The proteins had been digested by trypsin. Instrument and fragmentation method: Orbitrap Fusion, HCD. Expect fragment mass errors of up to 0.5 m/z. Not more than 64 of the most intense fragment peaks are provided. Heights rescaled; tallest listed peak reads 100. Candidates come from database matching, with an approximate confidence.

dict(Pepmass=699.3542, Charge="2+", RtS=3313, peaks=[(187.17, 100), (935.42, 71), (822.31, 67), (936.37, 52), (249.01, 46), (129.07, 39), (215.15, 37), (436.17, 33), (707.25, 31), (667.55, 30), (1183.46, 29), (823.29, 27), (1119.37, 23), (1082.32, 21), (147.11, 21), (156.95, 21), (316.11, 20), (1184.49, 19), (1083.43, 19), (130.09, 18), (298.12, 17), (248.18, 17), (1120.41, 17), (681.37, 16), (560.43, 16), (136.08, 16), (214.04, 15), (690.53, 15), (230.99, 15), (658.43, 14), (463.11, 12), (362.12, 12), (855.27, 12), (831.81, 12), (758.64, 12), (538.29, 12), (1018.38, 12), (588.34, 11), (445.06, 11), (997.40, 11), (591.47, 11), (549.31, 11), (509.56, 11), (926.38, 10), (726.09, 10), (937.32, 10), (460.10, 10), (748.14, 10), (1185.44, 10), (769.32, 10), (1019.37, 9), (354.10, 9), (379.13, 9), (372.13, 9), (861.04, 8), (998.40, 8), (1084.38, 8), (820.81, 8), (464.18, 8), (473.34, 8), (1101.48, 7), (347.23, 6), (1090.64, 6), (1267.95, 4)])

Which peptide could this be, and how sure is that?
{"TLTM[Oxidation]IDTGIGMTK": 0.99}

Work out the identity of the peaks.
a2 187.17; y9 935.42; y8 822.31; y9 isotope 936.37; y1-H2O 129.07; b2 215.15; y4 436.17; y7 707.25; y11 1183.46; y8 isotope 823.29; y10 1082.32; y1 147.11; b3 316.11; y11 isotope 1184.49; b3-H2O 298.12; y2 248.18; parent-H2O++ 690.53; y2-NH3 230.99; b4 463.11; y3-NH3 362.12; y6-H2O 588.34; b4-H2O 445.06; y5 549.31; y7++ 354.10; y3 379.13